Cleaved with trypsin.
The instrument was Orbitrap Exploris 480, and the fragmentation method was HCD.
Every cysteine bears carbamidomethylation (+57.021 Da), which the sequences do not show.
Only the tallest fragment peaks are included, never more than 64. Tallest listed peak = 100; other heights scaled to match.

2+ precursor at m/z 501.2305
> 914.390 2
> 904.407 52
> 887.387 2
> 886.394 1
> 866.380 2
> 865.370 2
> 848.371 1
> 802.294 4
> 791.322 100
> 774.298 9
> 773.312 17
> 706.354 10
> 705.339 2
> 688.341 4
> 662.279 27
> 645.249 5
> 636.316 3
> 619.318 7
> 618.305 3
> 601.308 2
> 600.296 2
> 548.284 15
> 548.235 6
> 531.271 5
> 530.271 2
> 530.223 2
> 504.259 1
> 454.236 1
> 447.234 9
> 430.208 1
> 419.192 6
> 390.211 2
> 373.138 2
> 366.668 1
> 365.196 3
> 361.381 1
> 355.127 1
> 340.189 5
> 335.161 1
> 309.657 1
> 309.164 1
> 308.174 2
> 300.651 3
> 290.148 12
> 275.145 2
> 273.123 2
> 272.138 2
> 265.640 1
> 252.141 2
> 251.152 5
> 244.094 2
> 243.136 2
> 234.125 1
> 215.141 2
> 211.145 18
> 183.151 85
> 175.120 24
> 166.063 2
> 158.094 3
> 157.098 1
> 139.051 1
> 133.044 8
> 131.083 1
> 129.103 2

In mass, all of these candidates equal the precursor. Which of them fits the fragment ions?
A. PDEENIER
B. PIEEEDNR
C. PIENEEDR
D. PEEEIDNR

Candidate C.

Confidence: 0.99
Marked peaks: 175.120 (y1), 290.148 (y2), 419.192 (y3), 548.235 (y4), 662.279 (y5), 791.322 (y6), 904.407 (y7), 211.145 (b2), 340.189 (b3), 454.236 (b4), 158.094 (y1-NH3), 272.138 (y2-H2O), 273.123 (y2-NH3), 530.223 (y4-H2O), 645.249 (y5-NH3), 773.312 (y6-H2O), 774.298 (y6-NH3), 886.394 (y7-H2O), 887.387 (y7-NH3), 183.151 (a2), 215.141 (int IE-CO), 243.136 (int IE), 244.094 (int EN), 355.127 (int ENE-H2O), 373.138 (int ENE)